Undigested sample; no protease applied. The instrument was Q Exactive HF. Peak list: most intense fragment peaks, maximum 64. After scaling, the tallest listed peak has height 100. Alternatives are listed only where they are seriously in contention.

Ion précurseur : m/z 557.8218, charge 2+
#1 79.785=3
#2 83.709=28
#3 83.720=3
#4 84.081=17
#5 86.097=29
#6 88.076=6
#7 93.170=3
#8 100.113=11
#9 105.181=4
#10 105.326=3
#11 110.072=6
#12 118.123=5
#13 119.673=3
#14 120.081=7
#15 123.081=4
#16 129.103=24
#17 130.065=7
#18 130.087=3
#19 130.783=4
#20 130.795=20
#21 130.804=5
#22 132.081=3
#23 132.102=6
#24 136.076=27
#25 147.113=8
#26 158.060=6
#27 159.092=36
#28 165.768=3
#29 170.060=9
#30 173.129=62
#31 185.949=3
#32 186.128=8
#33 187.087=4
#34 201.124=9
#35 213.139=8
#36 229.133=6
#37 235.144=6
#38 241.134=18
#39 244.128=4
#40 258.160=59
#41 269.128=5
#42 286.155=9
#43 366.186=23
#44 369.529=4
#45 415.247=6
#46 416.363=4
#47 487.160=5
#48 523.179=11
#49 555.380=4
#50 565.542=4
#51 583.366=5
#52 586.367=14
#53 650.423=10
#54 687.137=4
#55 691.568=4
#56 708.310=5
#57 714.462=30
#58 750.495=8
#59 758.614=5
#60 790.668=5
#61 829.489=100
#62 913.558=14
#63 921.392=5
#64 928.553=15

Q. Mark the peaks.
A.
m/z 829.489: y7
m/z 258.160: a2
m/z 159.092: immonium W
m/z 714.462: y6
m/z 86.097: immonium L/I
m/z 84.081: immonium K-NH3
m/z 928.553: y8
m/z 586.367: y5
m/z 286.155: b2
m/z 132.102: y1
m/z 415.247: y7^2+

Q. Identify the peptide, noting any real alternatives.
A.
* WVDKNRLAL 0.99